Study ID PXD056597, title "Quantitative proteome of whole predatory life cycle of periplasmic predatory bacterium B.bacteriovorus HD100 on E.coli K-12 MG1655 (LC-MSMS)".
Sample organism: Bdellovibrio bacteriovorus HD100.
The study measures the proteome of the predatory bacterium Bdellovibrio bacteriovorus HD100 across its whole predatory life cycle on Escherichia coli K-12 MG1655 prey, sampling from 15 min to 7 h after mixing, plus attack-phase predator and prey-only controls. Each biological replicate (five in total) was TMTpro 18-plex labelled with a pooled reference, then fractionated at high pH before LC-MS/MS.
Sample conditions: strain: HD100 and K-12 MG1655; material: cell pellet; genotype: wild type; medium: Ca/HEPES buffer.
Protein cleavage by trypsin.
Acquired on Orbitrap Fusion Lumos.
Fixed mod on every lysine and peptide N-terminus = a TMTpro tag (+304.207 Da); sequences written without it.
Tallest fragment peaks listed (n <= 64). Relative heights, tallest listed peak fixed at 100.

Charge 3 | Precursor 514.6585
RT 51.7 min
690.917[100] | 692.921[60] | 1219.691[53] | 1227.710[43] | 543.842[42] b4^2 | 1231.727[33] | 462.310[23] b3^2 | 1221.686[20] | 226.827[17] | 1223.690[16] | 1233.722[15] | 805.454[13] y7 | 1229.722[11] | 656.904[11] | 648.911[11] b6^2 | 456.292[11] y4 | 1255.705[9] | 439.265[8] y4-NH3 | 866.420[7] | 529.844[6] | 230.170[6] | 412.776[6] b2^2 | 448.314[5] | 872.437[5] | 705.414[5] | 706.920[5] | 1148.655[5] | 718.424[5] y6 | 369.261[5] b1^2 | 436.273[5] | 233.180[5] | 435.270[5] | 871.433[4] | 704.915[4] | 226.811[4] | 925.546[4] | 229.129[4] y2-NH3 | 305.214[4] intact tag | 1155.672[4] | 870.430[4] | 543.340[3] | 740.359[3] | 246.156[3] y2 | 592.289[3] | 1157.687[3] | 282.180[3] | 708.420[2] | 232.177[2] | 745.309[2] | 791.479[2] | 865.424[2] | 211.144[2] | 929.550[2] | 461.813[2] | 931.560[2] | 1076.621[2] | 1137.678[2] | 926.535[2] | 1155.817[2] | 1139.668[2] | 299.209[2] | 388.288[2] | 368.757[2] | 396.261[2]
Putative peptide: KSVYPLAR (probable)
PTMs: only the fixed ones
Chemical formula: C59[13C]14H122N14[15N]4O17
Theoretical neutral mass: 1540.9586 Da
Precursor error: -3.2 ppm
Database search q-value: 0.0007
From protein: Aspartate-semialdehyde dehydrogenase (asd, Q6MQI2)
Organism: Bdellovibrio bacteriovorus